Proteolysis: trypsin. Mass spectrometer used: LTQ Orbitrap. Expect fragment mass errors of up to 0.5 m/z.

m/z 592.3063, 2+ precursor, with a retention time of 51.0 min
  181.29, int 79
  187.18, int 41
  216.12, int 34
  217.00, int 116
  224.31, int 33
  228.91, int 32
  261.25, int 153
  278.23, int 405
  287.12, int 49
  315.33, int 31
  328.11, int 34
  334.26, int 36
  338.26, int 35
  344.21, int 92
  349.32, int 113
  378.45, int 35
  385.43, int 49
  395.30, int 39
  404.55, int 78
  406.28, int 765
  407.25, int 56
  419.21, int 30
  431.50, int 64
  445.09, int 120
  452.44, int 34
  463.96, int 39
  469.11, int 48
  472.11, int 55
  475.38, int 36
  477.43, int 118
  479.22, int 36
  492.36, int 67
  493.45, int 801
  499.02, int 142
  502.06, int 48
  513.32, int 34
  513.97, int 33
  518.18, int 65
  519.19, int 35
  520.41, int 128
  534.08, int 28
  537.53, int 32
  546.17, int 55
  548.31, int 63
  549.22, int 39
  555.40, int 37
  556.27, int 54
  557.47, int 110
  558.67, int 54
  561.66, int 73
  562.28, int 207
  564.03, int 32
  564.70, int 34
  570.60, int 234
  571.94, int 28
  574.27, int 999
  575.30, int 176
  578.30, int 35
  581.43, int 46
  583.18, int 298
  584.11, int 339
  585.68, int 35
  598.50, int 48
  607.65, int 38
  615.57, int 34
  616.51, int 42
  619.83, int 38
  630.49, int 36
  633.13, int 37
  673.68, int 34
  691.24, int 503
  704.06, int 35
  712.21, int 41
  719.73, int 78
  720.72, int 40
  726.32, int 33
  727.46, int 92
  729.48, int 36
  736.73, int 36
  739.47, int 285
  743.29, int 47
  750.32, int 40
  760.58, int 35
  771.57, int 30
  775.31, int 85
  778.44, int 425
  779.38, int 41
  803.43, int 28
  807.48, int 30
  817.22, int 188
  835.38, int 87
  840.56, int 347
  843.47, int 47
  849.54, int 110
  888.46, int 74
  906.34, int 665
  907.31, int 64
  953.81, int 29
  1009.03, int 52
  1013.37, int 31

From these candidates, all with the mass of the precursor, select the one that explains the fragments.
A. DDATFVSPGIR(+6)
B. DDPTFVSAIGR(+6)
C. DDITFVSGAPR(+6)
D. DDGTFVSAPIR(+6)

C. Matched fragment ions of the b and y series: 4 for A, 5 for B, 15 for C and 4 for D.

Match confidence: 99%
Identified fragments: {"181.29": "y(1)", "261.25": "y(2)-NH3", "278.23": "y(2)", "344.21": "b(3)", "349.32": "y(3)", "406.28": "y(4)", "407.25": "y(4) M+1", "445.09": "b(4)", "475.38": "y(5)-H2O", "477.43": "y(9)^2", "493.45": "y(5)", "574.27": "b(5)-H2O", "575.30": "b(5)-H2O M+1", "583.18": "precursor-H2O^2", "691.24": "b(6)", "739.47": "y(7)", "778.44": "b(7)", "779.38": "b(7) M+1", "817.22": "b(8)-H2O", "835.38": "b(8)", "840.56": "y(8)", "888.46": "b(9)-H2O", "906.34": "b(9)", "907.31": "b(9) M+1"}